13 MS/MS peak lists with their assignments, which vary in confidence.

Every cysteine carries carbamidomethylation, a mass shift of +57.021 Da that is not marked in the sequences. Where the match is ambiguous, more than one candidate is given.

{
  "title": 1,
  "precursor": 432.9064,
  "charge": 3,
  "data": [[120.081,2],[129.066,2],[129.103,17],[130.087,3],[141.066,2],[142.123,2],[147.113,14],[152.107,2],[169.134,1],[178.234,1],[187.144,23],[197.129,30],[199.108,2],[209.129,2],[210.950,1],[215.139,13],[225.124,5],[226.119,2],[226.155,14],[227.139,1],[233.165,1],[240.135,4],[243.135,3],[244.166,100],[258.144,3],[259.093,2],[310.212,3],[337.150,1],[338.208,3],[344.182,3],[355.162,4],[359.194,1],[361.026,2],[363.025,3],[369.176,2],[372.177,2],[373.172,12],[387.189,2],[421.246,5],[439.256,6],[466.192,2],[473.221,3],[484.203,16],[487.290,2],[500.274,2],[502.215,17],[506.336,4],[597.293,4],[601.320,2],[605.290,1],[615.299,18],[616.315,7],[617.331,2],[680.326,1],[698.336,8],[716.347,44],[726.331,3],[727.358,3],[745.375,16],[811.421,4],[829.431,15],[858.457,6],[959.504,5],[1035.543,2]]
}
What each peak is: no ion series assigned
Putative IDs: no peptide assigned
Observed mass: 1295.697 Da

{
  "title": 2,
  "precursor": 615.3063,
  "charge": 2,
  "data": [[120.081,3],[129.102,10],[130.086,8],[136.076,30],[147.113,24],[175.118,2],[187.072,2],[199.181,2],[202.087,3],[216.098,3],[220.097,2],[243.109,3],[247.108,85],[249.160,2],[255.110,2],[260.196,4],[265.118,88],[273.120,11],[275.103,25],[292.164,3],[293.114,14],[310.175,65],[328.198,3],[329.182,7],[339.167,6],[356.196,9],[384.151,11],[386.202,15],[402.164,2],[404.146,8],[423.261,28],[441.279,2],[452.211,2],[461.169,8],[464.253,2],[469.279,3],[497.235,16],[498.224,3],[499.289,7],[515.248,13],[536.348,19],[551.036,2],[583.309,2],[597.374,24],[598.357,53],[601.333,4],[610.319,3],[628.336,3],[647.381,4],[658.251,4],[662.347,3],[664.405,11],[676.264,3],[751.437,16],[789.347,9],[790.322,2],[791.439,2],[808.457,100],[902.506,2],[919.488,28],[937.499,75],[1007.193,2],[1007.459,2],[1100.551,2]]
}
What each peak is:
- 129.102: y1-H2O
- 130.086: y1-NH3
- 136.076: imm. Y
- 147.113: y1
- 187.072: int. EG
- 216.098: int. SQ
- 255.110: int. GSQ-H2O
- 265.118: a2
- 273.120: int. GSQ
- 275.103: b2-H2O
- 292.164: y2-H2O
- 293.114: b2
- 310.175: y2
- 329.182: int. SQL
- 386.202: int. GSQL
- 402.164: int. EGSQ
- 404.146: b3-H2O
- 423.261: y3
- 461.169: b4-H2O
- 536.348: y4
- 647.381: y5-NH3
- 664.405: y5
- 676.264: b6-H2O
- 751.437: y6
- 789.347: b7-H2O
- 790.322: b7-NH3
- 808.457: y7
- 919.488: y8-H2O
- 937.499: y8
Putative IDs:
#1 EYEGSQLIYK, probability 0.99
Modified residues: none
Error: +0.4 ppm
Observed mass: 1228.598 Da
Order not shown by the fragments: E1-Y2

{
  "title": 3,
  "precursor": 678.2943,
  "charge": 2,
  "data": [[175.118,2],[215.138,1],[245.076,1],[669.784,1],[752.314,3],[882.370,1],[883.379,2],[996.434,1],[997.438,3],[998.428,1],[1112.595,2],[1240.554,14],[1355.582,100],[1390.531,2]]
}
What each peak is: no ion series assigned
Putative IDs: no reliable match
Observed mass: 1354.574 Da

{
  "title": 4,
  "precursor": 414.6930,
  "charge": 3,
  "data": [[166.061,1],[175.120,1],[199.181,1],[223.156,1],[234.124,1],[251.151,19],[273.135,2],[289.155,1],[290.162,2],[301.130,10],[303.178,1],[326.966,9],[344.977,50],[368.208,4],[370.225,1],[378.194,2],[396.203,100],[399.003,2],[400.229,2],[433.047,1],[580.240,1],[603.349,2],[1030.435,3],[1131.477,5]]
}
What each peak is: no ion series assigned
Putative IDs: no confident match
Observed mass: 1241.057 Da

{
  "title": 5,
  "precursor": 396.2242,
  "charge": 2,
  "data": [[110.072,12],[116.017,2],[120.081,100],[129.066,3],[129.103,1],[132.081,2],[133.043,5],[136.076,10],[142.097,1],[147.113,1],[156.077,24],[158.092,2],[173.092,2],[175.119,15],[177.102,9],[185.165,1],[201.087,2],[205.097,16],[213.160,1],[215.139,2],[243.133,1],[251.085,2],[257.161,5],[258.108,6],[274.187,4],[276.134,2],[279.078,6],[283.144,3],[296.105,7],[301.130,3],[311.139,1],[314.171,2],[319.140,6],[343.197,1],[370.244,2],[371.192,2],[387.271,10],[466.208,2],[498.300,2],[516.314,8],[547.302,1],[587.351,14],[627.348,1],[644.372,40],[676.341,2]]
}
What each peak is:
- 120.081: imm. F
- 129.066: int. GA
- 158.092: y1-NH3
- 173.092: int. AE-CO
- 175.119: y1
- 177.102: a2
- 185.165: int. IV-CO
- 201.087: int. AE
- 205.097: b2
- 213.160: int. IV
- 215.139: int. EI-CO
- 243.133: int. EI
- 257.161: y2-NH3
- 258.108: int. GAE
- 274.187: y2
- 276.134: b3
- 314.171: int. AEI
- 370.244: y3-NH3
- 371.192: int. GAEI
- 387.271: y3
- 498.300: y4-H2O
- 516.314: y4
- 587.351: y5
- 627.348: y6-NH3
- 644.372: y6
Putative IDs:
#1 FGAEIVR, probability 0.95
Modified residues: none
Error: +0.1 ppm
Observed mass: 790.434 Da
Order not shown by the fragments: none

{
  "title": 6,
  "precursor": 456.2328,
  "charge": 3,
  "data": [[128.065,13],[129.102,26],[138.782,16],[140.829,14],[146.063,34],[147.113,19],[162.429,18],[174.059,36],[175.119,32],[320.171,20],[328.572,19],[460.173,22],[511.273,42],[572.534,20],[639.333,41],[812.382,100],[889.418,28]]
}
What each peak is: no ion series assigned
Putative IDs: no reliable match
Observed mass: 1365.677 Da

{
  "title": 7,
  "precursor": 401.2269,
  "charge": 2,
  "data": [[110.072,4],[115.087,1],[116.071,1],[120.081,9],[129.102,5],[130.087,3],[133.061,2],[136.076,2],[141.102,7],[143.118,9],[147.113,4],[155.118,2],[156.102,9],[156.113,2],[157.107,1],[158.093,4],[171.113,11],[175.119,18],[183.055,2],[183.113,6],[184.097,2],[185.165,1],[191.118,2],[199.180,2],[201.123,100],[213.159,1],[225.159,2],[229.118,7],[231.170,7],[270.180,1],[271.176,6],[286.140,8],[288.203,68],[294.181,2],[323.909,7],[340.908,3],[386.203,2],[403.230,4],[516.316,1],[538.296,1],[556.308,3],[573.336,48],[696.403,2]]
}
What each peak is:
- 143.118: int. IG-CO
- 157.107: y1-H2O
- 158.093: y1-NH3
- 171.113: int. IG
- 175.119: y1
- 201.123: a2
- 229.118: b2
- 271.176: y2-NH3
- 286.140: b3
- 288.203: y2
- 386.203: y3-NH3
- 403.230: y3
- 516.316: y4
- 556.308: y5-NH3
- 573.336: y5
Putative IDs:
#1 DIGLDLR, probability 0.80
Observed mass: 800.439 Da

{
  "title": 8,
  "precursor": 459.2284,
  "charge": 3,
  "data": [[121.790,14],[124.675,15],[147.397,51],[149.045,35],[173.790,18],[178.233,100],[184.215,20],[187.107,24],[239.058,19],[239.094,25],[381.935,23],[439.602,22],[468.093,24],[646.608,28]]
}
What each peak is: no ion series assigned
Putative IDs: not identified
Observed mass: 1374.663 Da

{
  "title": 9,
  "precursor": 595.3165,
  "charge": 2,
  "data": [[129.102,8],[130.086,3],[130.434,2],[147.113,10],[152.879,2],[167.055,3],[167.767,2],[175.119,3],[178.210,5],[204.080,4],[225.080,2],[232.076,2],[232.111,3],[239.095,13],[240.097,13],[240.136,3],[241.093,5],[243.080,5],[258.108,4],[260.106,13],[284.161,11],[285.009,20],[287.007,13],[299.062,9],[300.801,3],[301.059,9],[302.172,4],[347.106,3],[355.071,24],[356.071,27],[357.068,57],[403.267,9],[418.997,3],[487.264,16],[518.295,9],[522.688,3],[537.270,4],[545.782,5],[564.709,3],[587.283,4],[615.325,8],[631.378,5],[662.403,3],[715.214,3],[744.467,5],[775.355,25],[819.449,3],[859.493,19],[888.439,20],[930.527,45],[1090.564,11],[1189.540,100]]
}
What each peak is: no ion series assigned
Putative IDs: not identified
Observed mass: 1188.618 Da

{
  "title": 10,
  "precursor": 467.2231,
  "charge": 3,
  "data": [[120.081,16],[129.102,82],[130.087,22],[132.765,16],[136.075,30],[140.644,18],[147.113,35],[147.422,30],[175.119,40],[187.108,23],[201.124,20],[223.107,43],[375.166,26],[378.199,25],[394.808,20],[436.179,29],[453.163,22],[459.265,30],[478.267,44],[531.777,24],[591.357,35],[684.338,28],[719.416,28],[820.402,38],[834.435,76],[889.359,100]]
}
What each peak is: no ion series assigned
Putative IDs: not identified
Observed mass: 1398.647 Da

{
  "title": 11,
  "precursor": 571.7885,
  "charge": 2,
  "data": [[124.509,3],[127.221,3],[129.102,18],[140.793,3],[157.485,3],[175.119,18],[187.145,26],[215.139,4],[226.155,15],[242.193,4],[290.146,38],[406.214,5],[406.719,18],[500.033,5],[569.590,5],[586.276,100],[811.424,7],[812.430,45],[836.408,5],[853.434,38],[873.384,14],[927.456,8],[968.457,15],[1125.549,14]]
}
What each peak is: no ion series assigned
Putative IDs: no reliable match
Observed mass: 1141.562 Da

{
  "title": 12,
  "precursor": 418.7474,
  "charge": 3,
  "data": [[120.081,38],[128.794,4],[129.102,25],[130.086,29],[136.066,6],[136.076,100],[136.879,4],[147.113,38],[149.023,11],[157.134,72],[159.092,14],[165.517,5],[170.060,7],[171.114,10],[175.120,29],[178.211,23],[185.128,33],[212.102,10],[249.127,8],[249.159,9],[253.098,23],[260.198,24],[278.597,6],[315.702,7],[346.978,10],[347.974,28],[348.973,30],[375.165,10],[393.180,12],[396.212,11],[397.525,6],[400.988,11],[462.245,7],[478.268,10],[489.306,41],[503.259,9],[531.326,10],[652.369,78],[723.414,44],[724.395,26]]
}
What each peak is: no ion series assigned
Putative IDs: no confident match
Observed mass: 1253.220 Da

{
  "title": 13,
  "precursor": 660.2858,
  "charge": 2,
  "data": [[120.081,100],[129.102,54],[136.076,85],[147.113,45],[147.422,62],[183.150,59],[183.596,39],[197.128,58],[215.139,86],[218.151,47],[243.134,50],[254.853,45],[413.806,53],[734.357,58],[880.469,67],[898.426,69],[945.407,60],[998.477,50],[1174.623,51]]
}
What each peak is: no ion series assigned
Putative IDs: no reliable match
Observed mass: 1318.557 Da

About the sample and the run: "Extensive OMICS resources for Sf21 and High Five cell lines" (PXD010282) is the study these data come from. The study covers Spodoptera frugiperda and Trichoplusia ni. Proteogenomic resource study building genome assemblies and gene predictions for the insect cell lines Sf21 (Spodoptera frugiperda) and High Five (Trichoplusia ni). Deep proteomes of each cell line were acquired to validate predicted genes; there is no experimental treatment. The proteins were cleaved with trypsin. Charge deconvolution was applied to those fragments whose charge was readable.